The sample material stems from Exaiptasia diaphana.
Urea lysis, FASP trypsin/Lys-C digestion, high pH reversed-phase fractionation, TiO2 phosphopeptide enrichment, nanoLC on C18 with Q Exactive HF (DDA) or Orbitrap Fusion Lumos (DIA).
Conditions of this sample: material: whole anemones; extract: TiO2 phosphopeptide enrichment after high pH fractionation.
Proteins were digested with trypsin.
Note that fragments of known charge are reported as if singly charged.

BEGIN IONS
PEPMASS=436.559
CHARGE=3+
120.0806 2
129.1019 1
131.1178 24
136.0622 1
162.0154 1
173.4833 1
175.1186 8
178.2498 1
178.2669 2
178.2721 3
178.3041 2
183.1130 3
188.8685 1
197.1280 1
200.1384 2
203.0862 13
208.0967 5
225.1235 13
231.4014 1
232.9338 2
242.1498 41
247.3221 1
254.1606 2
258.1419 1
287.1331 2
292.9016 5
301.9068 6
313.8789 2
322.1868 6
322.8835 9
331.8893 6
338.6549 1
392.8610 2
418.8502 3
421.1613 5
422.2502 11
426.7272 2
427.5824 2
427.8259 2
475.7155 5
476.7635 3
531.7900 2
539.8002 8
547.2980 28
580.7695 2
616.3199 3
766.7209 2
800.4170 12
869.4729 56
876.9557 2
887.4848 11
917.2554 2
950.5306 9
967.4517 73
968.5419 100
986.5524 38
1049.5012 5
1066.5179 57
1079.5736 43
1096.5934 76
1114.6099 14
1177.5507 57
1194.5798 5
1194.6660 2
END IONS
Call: LQVPRS(ph)PQFR [99%]
Share of listed intensity explained: 67%
Cleavages seen: 6 of 9
Protein: C2 domain-containing protein (A0A913YWH7)
Stretches of unproven order: P4-S6, P7-Q8
Fragment ions: 175.1186 (y1); 322.1868 (y2); 547.2980 (y4); 967.4517 (y7); 1066.5179 (y8); 1194.5798 (y9); 242.1498 (b2); 616.3199 (y5-H3PO4); 869.4729 (y7-H3PO4); 475.7155 (y7-NH3++); 968.5419 (y8-H3PO4); 1049.5012 (y8-NH3); 1096.5934 (y9-H3PO4); 1177.5507 (y9-NH3); 225.1235 (b2-NH3); 197.1280 (internal-VP); 254.1606 (internal-PR); 421.1613 (internal-PRS(ph)); 120.0806 (imm F)